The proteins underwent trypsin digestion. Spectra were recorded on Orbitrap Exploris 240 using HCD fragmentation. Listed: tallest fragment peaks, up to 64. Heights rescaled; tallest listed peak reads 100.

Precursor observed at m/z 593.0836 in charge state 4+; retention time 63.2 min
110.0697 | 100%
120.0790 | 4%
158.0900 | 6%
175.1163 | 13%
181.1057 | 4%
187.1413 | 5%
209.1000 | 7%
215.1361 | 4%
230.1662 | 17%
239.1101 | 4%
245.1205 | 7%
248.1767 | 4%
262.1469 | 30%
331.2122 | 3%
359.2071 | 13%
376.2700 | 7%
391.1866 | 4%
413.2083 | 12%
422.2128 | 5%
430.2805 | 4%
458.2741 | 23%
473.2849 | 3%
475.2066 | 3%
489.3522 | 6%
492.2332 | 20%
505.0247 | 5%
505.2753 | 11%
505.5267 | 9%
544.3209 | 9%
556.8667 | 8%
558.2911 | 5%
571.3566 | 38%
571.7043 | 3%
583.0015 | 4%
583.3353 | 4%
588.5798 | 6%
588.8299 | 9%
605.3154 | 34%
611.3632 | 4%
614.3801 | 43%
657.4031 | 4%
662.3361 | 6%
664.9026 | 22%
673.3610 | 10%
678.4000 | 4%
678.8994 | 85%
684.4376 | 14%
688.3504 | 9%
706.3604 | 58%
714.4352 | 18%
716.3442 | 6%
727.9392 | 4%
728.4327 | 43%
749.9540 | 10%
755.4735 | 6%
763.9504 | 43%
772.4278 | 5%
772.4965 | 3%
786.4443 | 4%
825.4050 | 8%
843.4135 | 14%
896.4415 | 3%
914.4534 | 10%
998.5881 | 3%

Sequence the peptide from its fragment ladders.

In neutral form, the 4+ precursor at m/z 593.0836 has a mass of 2368.305 Da.

y ladder (C-terminus first), start = water + proton (19.018):
y1 175.1163: +156.0985 = R
y2 262.1469: +87.0306 = S
y3 391.1866: +129.0397 = E
y4 492.2332: +101.0466 = T
y5 605.3154: +113.0822 = L/I
y6 706.3604: +101.0450 = T
y7 843.4135: +137.0531 = H
y8 914.4534: +71.0399 = A
What is left from the last y ion to MH+: 1454.86 = a gap that this step does not resolve

b series, read from the N-terminus, starting from a proton (1.007):
b1 359.2071: +358.1998 = E with the terminal +229.16
b2 458.2741: +99.0670 = V
b3 571.3566: +113.0825 = L/I
b4 684.4376: +113.0810 = L/I
b5 755.4735: +71.0359 = A

b 755.4735 plus y 914.4534 differs from the neutral mass plus two protons by 700.39 = a gap that this step does not resolve

Together the steps give (tmt)-EVLLA{700.39}AHTLTESR, with each open stretch written as its mass. L stands for leucine or isoleucine, which have the same mass.

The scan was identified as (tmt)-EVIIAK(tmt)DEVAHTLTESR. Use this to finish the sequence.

Gap 700.39 -> K(tmt)DEV (700.396)
The peptide's calculated mass is 2368.337 Da.

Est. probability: 99%
Fragment annotation: H immonium at 110.0697 | b8²⁺ at 678.8994 | y6 at 706.3604 | b10²⁺ at 763.9504 | b7²⁺ at 614.3801 | b9²⁺ at 728.4327 | b3 at 571.3566 | y5 at 605.3154 | y2 at 262.1469 | b2 at 458.2741 | y4 at 492.2332 | tag ion at 230.1662 | b4 at 684.4376 | y7 at 843.4135 | b1 at 359.2071 | y1 at 175.1163 | y7-H2O²⁺ at 413.2083 | internal AK(tmt)DE at 673.3610 | y8 at 914.4534 | p-NH3⁴⁺ at 588.8299 | internal AK(tmt)D at 544.3209 | y6-H2O at 688.3504 | b6²⁺ at 556.8667 | y7-H2O at 825.4050 | internal AH at 209.1000 | y2-NH3 at 245.1205 | b5 at 755.4735 | p-H2O⁴⁺ at 588.5798 | y1-NH3 at 158.0900 | y7²⁺ at 422.2128 | internal TL-CO at 187.1413 | internal HT at 239.1101 | a2 at 430.2805 | internal TL at 215.1361 | y3 at 391.1866 | internal IAK(tmt)D at 657.4031 | internal AH-CO at 181.1057 | internal K(tmt)D at 473.2849 | a1 at 331.2122 | y8-H2O at 896.4415 | y4-NH3 at 475.2066